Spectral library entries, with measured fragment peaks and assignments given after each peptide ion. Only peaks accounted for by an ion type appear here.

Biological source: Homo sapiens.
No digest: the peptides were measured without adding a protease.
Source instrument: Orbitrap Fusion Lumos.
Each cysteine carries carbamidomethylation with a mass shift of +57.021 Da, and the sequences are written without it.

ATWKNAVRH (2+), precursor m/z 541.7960
mass:110.07; y:1.2; id:immonium H
mass:156.08; y:4.2; id:y_1
mass:159.09; y:7.4; id:immonium W
mass:173.09; y:1.1; id:b_2
mass:312.18; y:1.5; id:y_2
mass:341.16; y:2.1; id:b_3-H2O
mass:411.25; y:1.8; id:y_3
mass:482.28; y:3.3; id:y_4
mass:596.33; y:17.6; id:y_5
mass:724.42; y:14.6; id:y_6
mass:910.50; y:21.9; id:y_7
mass:927.51; y:12.0; id:b_8
mass:1011.55; y:7.1; id:y_8
mass:1082.58; y:100.0; id:p
Confidence: high, 99%

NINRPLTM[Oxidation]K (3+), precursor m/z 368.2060
mass:129.10; y:42.7; id:y_1-H2O
mass:130.09; y:15.2; id:y_1-NH3
mass:147.11; y:19.5; id:y_1
mass:200.14; y:41.1; id:a_2
mass:211.11; y:12.0; id:b_2-NH3
mass:230.15; y:12.3; id:y_2-CH4SO
mass:294.15; y:14.3; id:y_2
mass:331.20; y:14.0; id:y_3-CH4SO
mass:395.20; y:24.9; id:y_3
mass:481.29; y:10.8; id:int INRP
mass:541.33; y:11.7; id:y_5-CH4SO
mass:605.33; y:17.5; id:y_5
mass:761.44; y:20.4; id:y_6
mass:811.48; y:99.3; id:y_7-CH4SO
mass:858.46; y:12.3; id:y_7-NH3
mass:875.48; y:100.0; id:y_7
mass:924.56; y:17.8; id:y_8-CH4SO
Confidence: high, 99%

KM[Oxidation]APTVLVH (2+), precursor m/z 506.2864
mass:110.07; y:6.0; id:immonium H
mass:156.08; y:43.0; id:y_1
mass:212.14; y:4.3; id:b_2-CH4SO
mass:255.14; y:10.1; id:y_2
mass:276.14; y:2.6; id:b_2
mass:283.18; y:2.1; id:b_3-CH4SO
mass:298.18; y:1.8; id:int PTV
mass:347.17; y:2.5; id:b_3
mass:368.23; y:3.2; id:y_3
mass:411.26; y:4.2; id:int PTVL
mass:497.28; y:1.9; id:p-H2O^2+
mass:510.33; y:4.3; id:int PTVLV
mass:580.34; y:2.0; id:b_6-CH4SO
mass:644.34; y:10.7; id:b_6
mass:665.40; y:14.2; id:y_6
mass:693.43; y:3.6; id:b_7-CH4SO
mass:729.44; y:2.6; id:a_7
mass:736.43; y:15.7; id:y_7
mass:740.40; y:2.0; id:b_7-NH3
mass:757.43; y:15.7; id:b_7
mass:792.50; y:13.3; id:b_8-CH4SO
mass:819.47; y:11.5; id:y_8-CH4SO
mass:828.50; y:3.0; id:a_8
mass:856.49; y:26.5; id:b_8
mass:883.47; y:12.8; id:y_8
mass:1011.56; y:100.0; id:p
Confidence: high, 99%